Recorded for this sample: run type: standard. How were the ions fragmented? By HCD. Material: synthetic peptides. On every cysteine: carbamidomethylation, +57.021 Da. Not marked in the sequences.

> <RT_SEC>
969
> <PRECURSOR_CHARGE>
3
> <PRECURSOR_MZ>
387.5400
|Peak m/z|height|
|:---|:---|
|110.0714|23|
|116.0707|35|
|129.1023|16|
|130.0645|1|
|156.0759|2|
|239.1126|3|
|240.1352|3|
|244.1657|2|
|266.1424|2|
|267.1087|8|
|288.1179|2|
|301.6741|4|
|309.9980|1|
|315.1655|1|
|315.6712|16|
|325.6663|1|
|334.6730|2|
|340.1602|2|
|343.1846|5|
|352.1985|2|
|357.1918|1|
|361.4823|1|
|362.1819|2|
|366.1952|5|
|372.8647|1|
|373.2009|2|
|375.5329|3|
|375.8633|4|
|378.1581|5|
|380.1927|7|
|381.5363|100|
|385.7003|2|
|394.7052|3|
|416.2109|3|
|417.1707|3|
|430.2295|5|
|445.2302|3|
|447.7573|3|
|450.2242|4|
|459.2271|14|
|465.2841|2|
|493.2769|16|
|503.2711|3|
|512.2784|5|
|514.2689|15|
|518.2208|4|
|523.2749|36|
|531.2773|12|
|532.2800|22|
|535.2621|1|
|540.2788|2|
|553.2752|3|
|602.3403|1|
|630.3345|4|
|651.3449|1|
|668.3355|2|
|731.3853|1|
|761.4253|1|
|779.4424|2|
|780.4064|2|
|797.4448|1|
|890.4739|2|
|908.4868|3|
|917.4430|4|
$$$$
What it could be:
1. HEIIHTGEKP	99%
Formula: C51H81N15O16
Explained peaks:
110.0714 → imm(H)
116.0707 → y1
239.1126 → a2
244.1657 → y2
266.1424 → y5++
267.1087 → b2
288.1179 → internal-TGE
315.1655 → internal-GEK
315.6712 → b5++
325.6663 → y6-H2O++
334.6730 → y6++
352.1985 → a3
357.1918 → b6-H2O++
362.1819 → b3-H2O
366.1952 → b6++
380.1927 → b3
381.5363 → precursor-H2O+++
385.7003 → b7-H2O++
394.7052 → b7++
416.2109 → internal-TGEK
430.2295 → y4
447.7573 → y8++
450.2242 → b8-H2O++
459.2271 → b8++
465.2841 → a4
493.2769 → b4
503.2711 → y9-H2O++
512.2784 → y9++
514.2689 → b9-H2O++
523.2749 → b9++
531.2773 → y5
602.3403 → a5
630.3345 → b5
668.3355 → y6
731.3853 → b6
917.4430 → b8